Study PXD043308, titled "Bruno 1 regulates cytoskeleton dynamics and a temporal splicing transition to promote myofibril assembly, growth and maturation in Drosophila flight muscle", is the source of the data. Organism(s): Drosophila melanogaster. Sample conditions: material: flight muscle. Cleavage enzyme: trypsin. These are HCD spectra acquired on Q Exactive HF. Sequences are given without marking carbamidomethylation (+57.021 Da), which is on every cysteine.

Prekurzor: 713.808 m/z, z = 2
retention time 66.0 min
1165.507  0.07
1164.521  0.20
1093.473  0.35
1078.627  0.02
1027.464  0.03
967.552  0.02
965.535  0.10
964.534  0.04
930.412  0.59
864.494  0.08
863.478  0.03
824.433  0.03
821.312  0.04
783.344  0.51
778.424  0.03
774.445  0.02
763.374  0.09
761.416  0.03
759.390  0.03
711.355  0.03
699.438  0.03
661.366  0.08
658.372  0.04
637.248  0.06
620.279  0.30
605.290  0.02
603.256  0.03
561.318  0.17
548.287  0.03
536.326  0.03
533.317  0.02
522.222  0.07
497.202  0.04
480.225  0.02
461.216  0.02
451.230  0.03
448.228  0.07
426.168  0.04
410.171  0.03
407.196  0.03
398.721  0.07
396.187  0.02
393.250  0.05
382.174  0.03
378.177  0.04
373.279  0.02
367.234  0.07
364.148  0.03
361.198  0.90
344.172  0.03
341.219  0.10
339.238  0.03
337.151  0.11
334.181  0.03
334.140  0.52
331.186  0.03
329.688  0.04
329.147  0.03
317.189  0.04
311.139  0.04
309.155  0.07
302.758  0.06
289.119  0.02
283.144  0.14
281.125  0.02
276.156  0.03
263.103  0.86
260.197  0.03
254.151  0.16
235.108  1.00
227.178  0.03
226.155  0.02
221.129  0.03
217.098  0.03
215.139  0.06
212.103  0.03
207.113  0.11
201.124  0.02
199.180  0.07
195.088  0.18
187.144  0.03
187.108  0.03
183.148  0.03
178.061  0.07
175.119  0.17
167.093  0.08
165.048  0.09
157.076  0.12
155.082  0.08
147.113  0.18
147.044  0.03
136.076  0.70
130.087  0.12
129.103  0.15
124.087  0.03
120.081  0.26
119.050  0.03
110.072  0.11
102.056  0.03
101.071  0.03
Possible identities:
* DFAYFYGSDWR 99%
Modified residues: none
Molecular formula: C69H83N15O19
Theoretical neutral mass: 1425.5990 Da
Intensity explained: 60%
Bonds covered: 7 of 10
Neutral mass: 1425.601 Da
Explained peaks: 120.08: immonium F | 136.08: immonium Y | 175.12: y1 | 235.11: a2 | 263.10: b2 | 283.14: internal YF-CO | 311.14: internal YF | 334.14: b3 | 344.17: y2-NH3 | 361.20: y2 | 382.17: internal FAY | 497.20: b4 | 603.26: y5-NH3 | 620.28: y5 | 783.34: y6 | 930.41: y7 | 1093.47: y8 | 1164.52: y9